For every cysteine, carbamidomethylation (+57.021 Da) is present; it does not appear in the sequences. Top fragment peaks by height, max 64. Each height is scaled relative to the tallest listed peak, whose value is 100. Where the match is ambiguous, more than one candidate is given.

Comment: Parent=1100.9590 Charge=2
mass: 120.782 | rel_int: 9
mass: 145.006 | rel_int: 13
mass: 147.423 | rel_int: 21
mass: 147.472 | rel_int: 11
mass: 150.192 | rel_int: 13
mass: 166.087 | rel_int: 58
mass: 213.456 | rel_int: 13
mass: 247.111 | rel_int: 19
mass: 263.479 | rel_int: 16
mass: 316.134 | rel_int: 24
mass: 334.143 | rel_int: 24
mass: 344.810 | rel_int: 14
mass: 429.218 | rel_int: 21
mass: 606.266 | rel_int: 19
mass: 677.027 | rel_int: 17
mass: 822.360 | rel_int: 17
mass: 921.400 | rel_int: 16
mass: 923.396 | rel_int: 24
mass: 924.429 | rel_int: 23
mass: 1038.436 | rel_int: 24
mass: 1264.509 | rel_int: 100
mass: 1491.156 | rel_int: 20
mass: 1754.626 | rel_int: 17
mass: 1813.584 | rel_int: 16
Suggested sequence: VM[Oxidation]SLLDDM[Oxidation]PEDTSETDENK (0.90)
Molecular formula: C87H141N21O41S2 | Monoisotopic mass: 2199.9035 Da | Precursor error: -0.0 ppm | Bond coverage: 7 of 18 | Order taken from the database: V1-M2, L4-M8, P9-E10, S13-E14, T15-K19
Ions assigned: 606.266 is y5, 822.360 is y7, 923.396 is y8, 1038.436 is y9, 1264.509 is y11, 247.111 is b2, 334.143 is b3, 316.134 is b3-H2O, 429.218 is b4-H2O

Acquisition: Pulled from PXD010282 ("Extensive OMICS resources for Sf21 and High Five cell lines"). The study's record names Spodoptera frugiperda and Trichoplusia ni. Experimental condition: strain: High Five; material: cells; extract: tryptic peptides, high pH reversed-phase prefractionated; method: MaxQuant Andromeda peak list, HCD FTMS. Digestion enzyme: trypsin. The peak lists were processed by MaxQuant, which moves fragments of known charge to their 1+ m/z.